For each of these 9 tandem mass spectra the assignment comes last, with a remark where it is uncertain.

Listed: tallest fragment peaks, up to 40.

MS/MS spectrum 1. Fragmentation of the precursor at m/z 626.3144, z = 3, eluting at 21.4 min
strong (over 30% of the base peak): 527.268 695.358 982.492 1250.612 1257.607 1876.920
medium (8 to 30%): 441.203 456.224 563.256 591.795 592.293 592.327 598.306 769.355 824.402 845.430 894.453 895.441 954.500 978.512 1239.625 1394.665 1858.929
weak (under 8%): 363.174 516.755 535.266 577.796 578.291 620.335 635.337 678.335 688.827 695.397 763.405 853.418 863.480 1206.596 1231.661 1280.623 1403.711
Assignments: 527.268 (y5), 598.306 (y6), 695.358 (y7), 824.402 (y8), 895.441 (y9), 516.755 (y10++), 1257.607 (y13), 1394.665 (y14), 845.430 (b8), 982.492 (b9), 591.795 (b11++), 678.335 (y7-NH3), 688.827 (y14-H2O++), 954.500 (a9), 1876.920 (precursor), 363.174 (internal-HPAG), 563.256 (internal-PAGHAE), 592.293 (b11++ isotope)
Suggested sequence: C[+39.9949]LLLHPAGHAEPAAGSHR
How sure: moderate, 70%
Observed mass: 1875.921 Da

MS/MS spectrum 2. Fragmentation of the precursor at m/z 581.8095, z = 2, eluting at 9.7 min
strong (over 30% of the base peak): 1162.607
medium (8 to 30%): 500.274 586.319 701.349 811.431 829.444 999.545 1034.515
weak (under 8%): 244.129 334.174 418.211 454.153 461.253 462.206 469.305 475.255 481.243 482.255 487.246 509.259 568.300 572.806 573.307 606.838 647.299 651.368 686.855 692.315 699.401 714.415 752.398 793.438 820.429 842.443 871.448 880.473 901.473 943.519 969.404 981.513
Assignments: 244.129 (y2), 586.319 (y5), 714.415 (y6), 829.444 (y7), 999.545 (y9), 500.274 (y9++), 334.174 (b3), 692.315 (b6), 820.429 (b7), 568.300 (y5-H2O), 811.431 (y7-H2O), 901.473 (b8-H2O), 572.806 (precursor-H2O++), 573.307 (precursor-NH3++), 1162.607 (precursor)
Suggested sequence: YGIDKDKVD[-18.0106]K
How sure: moderate, 75%
Observed mass: 1161.604 Da

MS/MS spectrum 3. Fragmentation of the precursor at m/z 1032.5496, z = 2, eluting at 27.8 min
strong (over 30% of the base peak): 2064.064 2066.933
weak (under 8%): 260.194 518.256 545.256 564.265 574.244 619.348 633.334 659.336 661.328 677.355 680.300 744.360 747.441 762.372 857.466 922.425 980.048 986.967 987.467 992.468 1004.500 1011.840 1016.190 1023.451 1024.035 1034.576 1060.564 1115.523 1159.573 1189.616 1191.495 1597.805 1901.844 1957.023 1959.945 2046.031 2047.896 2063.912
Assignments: 260.194 (y2), 619.348 (y5), 747.441 (y6), 1060.564 (y9), 1189.616 (y10), 661.328 (b5), 762.372 (b6), 1004.500 (b8), 744.360 (b6-H2O), 857.466 (b7-H2O), 987.467 (b8-NH3), 633.334 (a5), 1024.035 (precursor-NH3++), 2064.064 (precursor)
Suggested sequence: [+57.0215]-ALQQYTLEPSEKPFDLK
How sure: very weak, 35%
Observed mass: 2063.085 Da

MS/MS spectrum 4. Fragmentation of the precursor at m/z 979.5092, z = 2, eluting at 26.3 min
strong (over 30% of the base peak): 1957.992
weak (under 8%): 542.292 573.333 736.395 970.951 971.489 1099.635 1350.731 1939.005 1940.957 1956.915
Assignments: 573.333 (y5), 736.395 (y6), 1099.635 (y9), 1350.731 (y11), 1957.992 (precursor)
Suggested sequence: LN[-17.0265]GPQDHNHLLYSTIPR
How sure: very weak, 20%
Also possible: LNGPQ[-17.0265]DHNHLLYSTIPR (very weak, 15%)
Localization is not certain.
Observed mass: 1957.004 Da

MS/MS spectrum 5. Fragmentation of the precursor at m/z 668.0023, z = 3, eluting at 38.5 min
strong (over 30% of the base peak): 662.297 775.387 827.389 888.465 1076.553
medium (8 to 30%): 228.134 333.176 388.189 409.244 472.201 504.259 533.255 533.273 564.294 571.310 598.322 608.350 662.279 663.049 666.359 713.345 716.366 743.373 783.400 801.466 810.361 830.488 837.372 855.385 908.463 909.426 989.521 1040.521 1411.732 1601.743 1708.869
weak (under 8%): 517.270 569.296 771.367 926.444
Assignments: 333.176 (y2), 533.255 (y4), 662.297 (y5), 775.387 (y6), 388.189 (y6++), 888.465 (y7), 989.521 (y8), 1076.553 (y9), 598.322 (b5), 713.345 (b6), 827.389 (b7), 926.444 (b8), 810.361 (b7-NH3), 908.463 (b8-H2O), 909.426 (b8-NH3), 472.201 (internal-NELD)
Suggested sequence: LQNELDNVSTLLEEAE[+57.0215]K
How sure: weak, 60%
Also possible: LQNELDNVSTLLEEAEK[+57.0215] (very weak, 10%); LQNELDNVSTLLEE[+57.0215]AEK (very weak, 5%)
Localization is not certain.
Observed mass: 2000.985 Da

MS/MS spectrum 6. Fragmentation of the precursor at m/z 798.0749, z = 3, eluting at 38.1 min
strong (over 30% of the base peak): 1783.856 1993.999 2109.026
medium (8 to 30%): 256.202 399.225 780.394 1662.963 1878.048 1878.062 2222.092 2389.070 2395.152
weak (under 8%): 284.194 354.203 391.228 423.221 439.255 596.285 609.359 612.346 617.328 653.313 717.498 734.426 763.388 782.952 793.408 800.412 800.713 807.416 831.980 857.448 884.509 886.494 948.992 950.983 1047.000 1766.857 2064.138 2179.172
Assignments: 423.221 (y3), 617.328 (y5), 780.394 (y6), 1783.856 (y15), 1993.999 (y17), 2109.026 (y18), 2222.092 (y19), 284.194 (b2), 399.225 (b3), 609.359 (b5), 1766.857 (y15-NH3), 256.202 (a2), 439.255 (internal-IDPL)
Suggested sequence: [+57.0215]-IIDPLPPIDHSEIDYPPFEK
How sure: weak, 40%
Observed mass: 2391.203 Da

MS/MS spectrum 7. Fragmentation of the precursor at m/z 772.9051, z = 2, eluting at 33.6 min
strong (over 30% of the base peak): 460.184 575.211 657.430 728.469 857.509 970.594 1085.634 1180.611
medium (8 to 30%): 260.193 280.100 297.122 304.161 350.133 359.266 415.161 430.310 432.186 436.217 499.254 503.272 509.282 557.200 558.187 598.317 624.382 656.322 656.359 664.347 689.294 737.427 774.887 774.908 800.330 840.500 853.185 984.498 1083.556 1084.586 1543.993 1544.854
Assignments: 359.266 (y3), 657.430 (y6), 728.469 (y7), 857.509 (y8), 970.594 (y9), 1085.634 (y10), 297.122 (b3), 460.184 (b4), 575.211 (b5), 557.200 (b5-H2O), 558.187 (b5-NH3), 432.186 (a4), 350.133 (internal-AYD)
Suggested sequence: [-18.0106]-ENAYDLEANLAVLK
How sure: moderate, 75%
Observed mass: 1543.796 Da

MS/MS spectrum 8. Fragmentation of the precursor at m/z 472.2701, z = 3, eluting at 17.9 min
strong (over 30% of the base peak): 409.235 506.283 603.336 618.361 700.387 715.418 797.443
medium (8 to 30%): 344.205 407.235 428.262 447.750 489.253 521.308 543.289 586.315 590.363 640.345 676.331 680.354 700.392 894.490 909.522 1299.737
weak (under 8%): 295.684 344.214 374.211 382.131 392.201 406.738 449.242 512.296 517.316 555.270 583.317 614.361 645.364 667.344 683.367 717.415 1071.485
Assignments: 409.235 (y3), 506.283 (y4), 603.336 (y5), 700.387 (y6), 797.443 (y7), 894.490 (y8), 447.750 (y8++), 521.308 (b5), 618.361 (b6), 715.418 (b7), 406.738 (b8++), 909.522 (b9), 392.201 (y3-NH3), 489.253 (y4-NH3), 586.315 (y5-NH3), 683.367 (y6-NH3), 1299.737 (y12-H2O), 590.363 (a6), 517.316 (internal-PKPPP)
Suggested sequence: PPTPKPPPPPPHR
How sure: very strong, 99%
Explained intensity: 74%; Observed mass: 1413.788 Da; Residues the ladder does not order: P1-K5, P11-R13

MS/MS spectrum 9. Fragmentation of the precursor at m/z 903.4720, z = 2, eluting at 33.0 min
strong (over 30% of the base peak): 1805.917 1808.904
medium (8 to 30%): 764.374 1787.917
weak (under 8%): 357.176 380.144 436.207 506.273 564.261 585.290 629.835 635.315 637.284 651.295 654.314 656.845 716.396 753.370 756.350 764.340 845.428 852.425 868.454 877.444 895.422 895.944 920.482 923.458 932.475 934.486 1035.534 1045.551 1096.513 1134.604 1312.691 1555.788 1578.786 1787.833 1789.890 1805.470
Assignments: 436.207 (y4), 564.261 (y5), 651.295 (y6), 764.374 (y7), 934.486 (y9), 1035.534 (y10), 1134.604 (y11), 1578.786 (y15), 357.176 (b3), 585.290 (b5), 654.314 (b6-H2O), 753.370 (b7-H2O), 1805.917 (precursor)
Suggested sequence: QVELDSVTGLLSQSDSK
How sure: very strong, 99%
Explained intensity: 30%; Observed mass: 1804.929 Da; Residues the ladder does not order: Q1-V2, L4-D5, G9-L10, S14-K17

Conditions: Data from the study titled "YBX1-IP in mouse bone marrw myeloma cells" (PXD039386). The sample originates from Mus musculus. Proteins interacting with YBX1 were immunoprecipitated from total lysate of mouse bone marrow myeloma cells using a YBX1 antibody and identified by mass spectrometry. Experimental condition: material: bone marrow myeloma cells; treatment: immunoprecipitation with anti-YBX1 antibody; extract: YBX1 immunoprecipitate, in-gel trypsin digest. Proteins were digested with trypsin. Spectra from Q Exactive HF, fragmentation method CID.